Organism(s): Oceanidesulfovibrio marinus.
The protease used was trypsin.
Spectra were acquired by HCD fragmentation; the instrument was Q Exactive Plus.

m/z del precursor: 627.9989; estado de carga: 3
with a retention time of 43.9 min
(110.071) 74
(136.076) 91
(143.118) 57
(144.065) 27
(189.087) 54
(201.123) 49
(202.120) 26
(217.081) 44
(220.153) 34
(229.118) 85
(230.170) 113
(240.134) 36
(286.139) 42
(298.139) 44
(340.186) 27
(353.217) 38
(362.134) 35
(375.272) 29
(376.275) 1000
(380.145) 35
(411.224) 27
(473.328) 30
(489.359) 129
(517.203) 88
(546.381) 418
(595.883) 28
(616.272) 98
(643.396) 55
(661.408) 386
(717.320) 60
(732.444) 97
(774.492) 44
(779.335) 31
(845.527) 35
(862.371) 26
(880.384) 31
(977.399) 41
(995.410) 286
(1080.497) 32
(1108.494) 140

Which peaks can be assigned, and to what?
[(376.28, "y1"), (489.36, "y2"), (546.38, "y3"), (661.41, "y4"), (774.49, "y5"), (217.08, "b2"), (380.15, "b3"), (616.27, "b5"), (717.32, "b6"), (880.38, "b7"), (995.41, "b8"), (1108.49, "b9"), (643.40, "y4-H2O"), (362.13, "b3-H2O"), (862.37, "b7-H2O"), (977.40, "b8-H2O"), (189.09, "a2"), (1080.50, "a9"), (201.12, "internal DI-CO"), (229.12, "internal DI"), (286.14, "internal LDG"), (517.20, "internal HTYD"), (110.07, "imm. H"), (136.08, "imm. Y"), (230.17, "tag ion")]

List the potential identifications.
DTYVHTYDILDGIK[+229.1629] (prob. 0.99)

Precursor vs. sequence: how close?
Since the calculated m/z is 627.9980, the error works out to +1.4 ppm.